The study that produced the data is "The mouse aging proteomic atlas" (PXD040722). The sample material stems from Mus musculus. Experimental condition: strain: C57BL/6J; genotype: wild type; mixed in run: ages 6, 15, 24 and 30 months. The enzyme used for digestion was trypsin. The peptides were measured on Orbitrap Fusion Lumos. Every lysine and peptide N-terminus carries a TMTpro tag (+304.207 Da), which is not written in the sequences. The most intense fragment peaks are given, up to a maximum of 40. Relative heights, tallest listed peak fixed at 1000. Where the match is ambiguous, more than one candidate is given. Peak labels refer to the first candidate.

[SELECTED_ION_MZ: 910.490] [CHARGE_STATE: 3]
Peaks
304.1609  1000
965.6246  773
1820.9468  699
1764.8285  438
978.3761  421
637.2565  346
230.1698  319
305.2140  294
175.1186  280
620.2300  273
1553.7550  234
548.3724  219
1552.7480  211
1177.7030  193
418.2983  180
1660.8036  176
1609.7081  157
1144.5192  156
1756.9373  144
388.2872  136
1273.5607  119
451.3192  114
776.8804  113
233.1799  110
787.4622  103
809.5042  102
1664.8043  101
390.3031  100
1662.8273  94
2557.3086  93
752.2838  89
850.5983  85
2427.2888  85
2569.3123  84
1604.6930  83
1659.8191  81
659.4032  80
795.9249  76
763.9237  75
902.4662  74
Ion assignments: 175.1186 y1 +R | 304.1609 y2 +E | 637.2565 y4 +W[Dioxidation]D | 752.2838 y5 +D | 978.3761 y7 +PE | 1552.7480 y10 +AAK | 776.8804 y10(2+) | 1764.8285 y12 +PD | 418.2983 b1 +I | 850.5983 b2 +K | 965.6246 b3 +D | 1177.7030 b5 +PD | 620.2300 y4-17 | 390.3031 a1 | 659.4032 int. KPE | 787.4622 int. PDAAK | 305.2140 intact tag | 1553.7550 y10 isotope
Peptide call: IKDPDAAKPEDW[Dioxidation]DER
How sure: 0.90
Lower-ranked matches: none
Mods: dioxidation on W12
Molecular formula: C101[13C]21H192N24[15N]6O39
Calculated mass: 2728.4490 Da
Backbone bonds with an ion: 9 of 14
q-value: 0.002
From protein: Calreticulin (Calr, P14211)